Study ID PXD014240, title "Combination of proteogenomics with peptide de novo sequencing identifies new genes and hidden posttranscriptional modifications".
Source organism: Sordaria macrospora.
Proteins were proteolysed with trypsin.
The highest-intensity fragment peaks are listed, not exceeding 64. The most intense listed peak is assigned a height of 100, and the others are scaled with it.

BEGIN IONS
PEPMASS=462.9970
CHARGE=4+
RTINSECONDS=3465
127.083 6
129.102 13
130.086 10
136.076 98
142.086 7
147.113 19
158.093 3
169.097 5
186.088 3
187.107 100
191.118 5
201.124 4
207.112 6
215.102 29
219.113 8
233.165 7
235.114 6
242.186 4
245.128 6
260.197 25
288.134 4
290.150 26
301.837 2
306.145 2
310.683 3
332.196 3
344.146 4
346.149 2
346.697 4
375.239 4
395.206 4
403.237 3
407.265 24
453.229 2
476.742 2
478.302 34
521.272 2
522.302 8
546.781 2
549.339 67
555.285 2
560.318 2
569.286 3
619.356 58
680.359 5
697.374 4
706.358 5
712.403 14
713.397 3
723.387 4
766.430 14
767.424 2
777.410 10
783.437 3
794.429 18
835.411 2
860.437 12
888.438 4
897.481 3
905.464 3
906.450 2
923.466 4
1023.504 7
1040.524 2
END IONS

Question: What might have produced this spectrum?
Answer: DVEPHKFVNAYAAFLK
Certainty: 99%

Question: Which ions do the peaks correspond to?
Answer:
| m/z | ion |
|---|---|
| 129.10 | y(1)-H2O |
| 130.09 | y(1)-NH3 |
| 136.08 | imm(Y) |
| 147.11 | y(1) |
| 158.09 | NA-CO internal |
| 186.09 | NA internal |
| 187.11 | a(2) |
| 191.12 | AF-CO internal |
| 215.10 | b(2) |
| 219.11 | AF internal |
| 242.19 | y(2)-H2O |
| 260.20 | y(2) |
| 290.15 | AAF internal |
| 306.15 | AYA internal |
| 332.20 | AFL internal |
| 344.15 | b(3) |
| 375.24 | KFV internal |
| 403.24 | AAFL internal |
| 407.27 | y(3) |
| 476.74 | b(8)++ |
| 478.30 | y(4) |
| 549.34 | y(5) |
| 569.29 | b(10)++ |
| 706.36 | b(6) |
| 712.40 | y(6) |
| 783.44 | y(7) |
| 835.41 | b(7)-H2O |
| 897.48 | y(8) |

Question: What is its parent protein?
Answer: 40S ribosomal protein S19 (SMACR_02105, A0A8S8ZGC6), residues 9 to 24.

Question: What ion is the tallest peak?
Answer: It is a(2) at m/z 187.107: the first 2 residues (DV), charge 1+, minus CO.

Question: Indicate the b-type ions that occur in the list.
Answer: b2, b3, b6, b8 and b10.